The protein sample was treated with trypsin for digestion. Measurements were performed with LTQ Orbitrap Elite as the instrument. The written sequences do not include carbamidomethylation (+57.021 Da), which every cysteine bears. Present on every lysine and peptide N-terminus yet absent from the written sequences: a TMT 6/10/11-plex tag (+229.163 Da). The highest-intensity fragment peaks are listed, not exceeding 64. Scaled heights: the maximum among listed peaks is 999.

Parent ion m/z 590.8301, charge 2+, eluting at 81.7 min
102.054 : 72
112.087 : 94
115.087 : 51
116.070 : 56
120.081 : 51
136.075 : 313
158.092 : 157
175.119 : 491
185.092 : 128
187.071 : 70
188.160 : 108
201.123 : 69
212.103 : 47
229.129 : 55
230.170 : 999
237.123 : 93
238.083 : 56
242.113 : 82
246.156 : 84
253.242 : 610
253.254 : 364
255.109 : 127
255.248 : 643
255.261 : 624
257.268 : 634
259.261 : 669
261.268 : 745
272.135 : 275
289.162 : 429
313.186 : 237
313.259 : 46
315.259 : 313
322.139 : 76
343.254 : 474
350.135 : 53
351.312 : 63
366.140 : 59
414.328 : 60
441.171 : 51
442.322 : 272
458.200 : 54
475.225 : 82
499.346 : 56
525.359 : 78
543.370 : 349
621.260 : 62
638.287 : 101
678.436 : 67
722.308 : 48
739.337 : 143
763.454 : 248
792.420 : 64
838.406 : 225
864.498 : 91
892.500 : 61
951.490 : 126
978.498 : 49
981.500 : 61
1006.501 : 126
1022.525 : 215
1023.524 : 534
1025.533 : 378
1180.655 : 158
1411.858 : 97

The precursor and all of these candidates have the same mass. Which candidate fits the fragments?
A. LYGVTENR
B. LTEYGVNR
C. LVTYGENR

The answer is C. Ion types: b and y; matched: 6 for A, 5 for B and 11 for C.

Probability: 0.99
Annotation:
230.17  tag ion
175.12  y1
343.25  b1
289.16  y2
543.37  b3
315.26  a1
136.08  imm Y
272.14  y2-NH3
442.32  b2
763.45  b5
838.41  y7
1180.66  prec
158.09  y1-NH3
739.34  y6
638.29  y5
112.09  imm R-NH3
864.50  a6
475.23  y4
525.36  b3-H2O
322.14  TYG internal
102.05  imm E
621.26  y5-NH3
892.50  b6
414.33  a2
458.20  y4-NH3
350.14  YGE internal
722.31  y6-NH3